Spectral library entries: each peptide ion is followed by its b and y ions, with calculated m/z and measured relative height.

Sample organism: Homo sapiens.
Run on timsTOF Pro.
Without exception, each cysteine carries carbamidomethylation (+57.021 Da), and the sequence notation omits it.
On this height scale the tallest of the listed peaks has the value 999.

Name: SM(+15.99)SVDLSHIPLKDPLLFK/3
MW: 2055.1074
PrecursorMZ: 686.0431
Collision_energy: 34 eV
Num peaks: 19
235.075 590 b2
294.181 613 y2
322.107 942 b3
407.265 545 y3
437.192 919 b8^2
535.834 954 y9^2
536.202 465 b5
617.402 114 y5
649.286 114 b6
720.364 704 b13^2
732.429 534 y6
760.964 931 y13^2
818.477 522 y14^2
860.524 545 y7
868.011 976 y15^2
873.377 760 b8
911.527 613 y16^2
1070.661 340 y9
1183.745 999 y10

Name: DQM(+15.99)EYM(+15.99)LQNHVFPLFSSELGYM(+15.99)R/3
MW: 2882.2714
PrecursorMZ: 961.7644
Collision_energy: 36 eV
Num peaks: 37
244.093 755 b2
391.128 414 b3
392.687 788 y6^2
485.218 333 y3
520.171 244 b4
542.239 650 y4
553.253 463 y9^2
655.323 690 y5
658.321 804 y11^2
661.761 634 b10^2
683.234 503 b5
711.295 585 b11^2
731.855 634 y12^2
781.390 398 y13^2
784.366 341 y6
784.829 666 b12^2
830.270 463 b6
833.355 479 b13^2
871.398 763 y7
889.897 390 b14^2
943.354 374 b7
958.430 739 y8
963.432 828 b15^2
970.970 495 y16^2
1027.512 601 y17^2
1050.464 999 b17^2
1071.412 179 b8
1101.030 211 y18^2
1105.498 447 y9
1114.985 325 b18^2
1171.527 284 b19^2
1182.561 520 y19^2
1247.083 406 y20^2
1315.635 495 y11
1320.600 585 y21^2
1322.514 276 b10
1462.703 309 y12

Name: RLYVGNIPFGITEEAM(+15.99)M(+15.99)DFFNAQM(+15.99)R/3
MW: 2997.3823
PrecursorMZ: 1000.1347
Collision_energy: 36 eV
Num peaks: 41
217.132 139 b3^2
322.154 294 y2
433.256 377 b3
450.213 488 y3
521.250 666 y4
532.324 128 b4
559.311 466 b10^2
615.853 305 b11^2
635.293 488 y5
666.377 366 b12^2
669.767 455 y10^2
703.389 527 b6
705.286 999 y11^2
769.807 389 y12^2
782.361 383 y6
795.420 394 b14^2
816.473 727 b7
830.938 316 b15^2
834.329 466 y13^2
884.852 427 y14^2
904.456 305 b16^2
929.430 311 y7
977.974 500 b17^2
1035.487 339 b18^2
1044.457 289 y8
1060.594 355 b9
1091.966 394 y18^2
1109.021 222 b19^2
1117.615 466 b10
1182.556 183 b20^2
1191.492 55 y9
1230.699 261 b11
1234.040 244 y21^2
1275.096 233 b22^2
1331.747 216 b12
1338.528 83 y10
1339.125 272 b23^2
1409.565 122 y11
1412.643 211 b24^2
1589.832 72 b14
1667.650 55 y13

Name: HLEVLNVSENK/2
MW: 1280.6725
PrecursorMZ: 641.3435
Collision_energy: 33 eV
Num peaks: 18
251.150 769 b2
261.156 679 y2
380.193 573 b3
390.198 483 y3
477.230 466 y4
479.261 892 b4
576.299 690 y5
592.345 999 b5
690.342 477 y6
706.388 797 b6
803.426 387 y7
805.457 769 b7
892.489 258 b8
902.494 427 y8
1021.531 275 b9
1031.537 926 y9
1135.574 253 b10
1144.621 56 y10

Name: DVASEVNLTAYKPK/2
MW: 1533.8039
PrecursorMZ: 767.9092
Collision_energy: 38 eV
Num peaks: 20
215.103 999 b2
244.166 632 y2
286.140 769 b3
372.261 896 y3
373.172 609 b4
502.214 827 b5
535.324 517 y4
601.283 471 b6
606.361 539 y5
707.409 758 y6
715.326 241 b7
820.493 505 y7
828.410 368 b8
929.457 597 b9
934.536 379 y8
1000.495 528 b10
1033.604 655 y9
1162.647 861 y10
1249.679 562 y11
1320.716 126 y12

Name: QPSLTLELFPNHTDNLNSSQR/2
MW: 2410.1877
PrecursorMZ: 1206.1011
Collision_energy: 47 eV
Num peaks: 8
426.235 325 b4
477.242 837 y4
591.284 604 y5
818.411 139 y7
882.493 256 b8
933.438 511 y8
1029.562 999 b9
1382.641 116 y12

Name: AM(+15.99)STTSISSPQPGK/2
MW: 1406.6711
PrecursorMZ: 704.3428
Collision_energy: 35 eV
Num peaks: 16
219.080 615 b2
301.187 999 y3
306.112 480 b3
508.207 298 b5
526.298 192 y5
595.239 500 b6
613.330 413 y6
700.362 826 y7
708.323 327 b7
795.355 202 b8
813.446 240 y8
900.479 615 y9
1001.526 442 y10
1102.574 317 y11
1107.499 106 b11
1189.606 106 y12

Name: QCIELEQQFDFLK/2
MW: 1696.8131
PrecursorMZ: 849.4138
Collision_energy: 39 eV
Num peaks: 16
289.096 422 b2
402.181 363 b3
407.265 497 y3
522.292 999 y4
531.223 481 b4
644.307 491 b5
669.361 454 y5
773.350 208 b6
797.419 374 y6
901.408 320 b7
925.478 363 y7
1054.520 443 y8
1167.604 320 y9
1291.562 272 b10
1296.647 118 y10
1409.731 171 y11

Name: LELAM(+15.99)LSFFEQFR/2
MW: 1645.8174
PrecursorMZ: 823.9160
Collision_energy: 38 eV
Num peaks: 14
243.134 524 b2
356.218 462 b3
427.255 228 b4
450.246 389 y3
574.291 814 b5
579.289 555 y4
687.375 142 b6
726.357 999 y5
774.407 537 b7
873.425 376 y6
960.457 592 y7
1073.542 284 y8
1220.577 154 y9
1291.614 62 y10